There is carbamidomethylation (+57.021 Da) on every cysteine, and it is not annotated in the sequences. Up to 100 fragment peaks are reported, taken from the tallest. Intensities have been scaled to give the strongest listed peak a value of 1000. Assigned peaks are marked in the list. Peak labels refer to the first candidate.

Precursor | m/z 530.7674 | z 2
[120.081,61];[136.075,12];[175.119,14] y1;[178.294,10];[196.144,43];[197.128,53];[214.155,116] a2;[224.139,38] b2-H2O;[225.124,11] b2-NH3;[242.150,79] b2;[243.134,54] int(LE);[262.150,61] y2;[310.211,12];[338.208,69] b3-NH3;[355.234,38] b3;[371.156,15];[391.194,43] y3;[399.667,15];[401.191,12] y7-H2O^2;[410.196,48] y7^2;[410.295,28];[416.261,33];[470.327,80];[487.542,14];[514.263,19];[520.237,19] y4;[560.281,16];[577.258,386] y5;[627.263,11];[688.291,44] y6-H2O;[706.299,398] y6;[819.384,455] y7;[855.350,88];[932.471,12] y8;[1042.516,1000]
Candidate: QLLEGEESR
Estimated confidence: very strong
Runners-up: none
Chemical formula: C43H73N13O18
Calculated mass: 1059.5197 Da
Explained intensity: 56%
Bond coverage: 8 of 8
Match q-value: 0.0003
Protein match: Keratin, type II cytoskeletal 1b (Krt77, Q6IFZ6)
Protein positions: 471-479
Taxon: Mus musculus

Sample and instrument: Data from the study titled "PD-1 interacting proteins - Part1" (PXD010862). Sample origin: Mus musculus. Digested with trypsin. The instrument in this experiment was Orbitrap Fusion Lumos. Processing: isotope clusters collapsed and converted to charge 1; other peaks left as measured.